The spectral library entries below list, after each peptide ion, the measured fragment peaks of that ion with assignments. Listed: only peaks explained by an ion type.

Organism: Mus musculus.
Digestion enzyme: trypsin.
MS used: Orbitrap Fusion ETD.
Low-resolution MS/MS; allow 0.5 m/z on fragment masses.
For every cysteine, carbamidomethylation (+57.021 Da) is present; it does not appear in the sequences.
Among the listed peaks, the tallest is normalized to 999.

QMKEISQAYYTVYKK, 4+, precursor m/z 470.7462
438.3/280 y3
482.8/188 y7^2+
518.5/442 y8^2+
537.2/227 y4
538.3/79 y4 isotope
582.5/253 y9^2+
621.9/999 b10^2+
626.1/214 y10^2+
638.3/165 y5
639.4/90 y5 isotope
Chance of being right: 0.99

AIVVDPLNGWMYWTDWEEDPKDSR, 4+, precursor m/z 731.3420
639.0/317 y10^2+
689.5/473 y11^2+
708.6/218 b7
709.5/119 b7 isotope
782.5/672 y12^2+
809.4/379 y19^3+
864.1/999 y13^2+
879.5/128 b9
880.6/328 y21^3+
913.7/873 y22^3+
929.6/577 y14^2+
1065.5/180 b10
1196.5/153 b11
Chance of being right: 0.99

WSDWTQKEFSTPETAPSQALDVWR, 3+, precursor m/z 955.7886
536.5/93 y9^2+
735.5/315 y13^2+
759.3/99 y6
887.5/83 y7
898.1/204 b15^2+
903.0/89 y16^2+
1022.4/76 y18-18^2+
1031.7/92 y18^2+
1061.6/79 b8
1071.6/999 y9
1072.5/507 y9 isotope
1142.6/159 y10
1143.6/109 y10 isotope
1203.9/197 b21^2+
1208.6/82 b9
1396.5/200 b11
1397.6/147 b11 isotope
1469.7/74 y13
Chance of being right: 0.99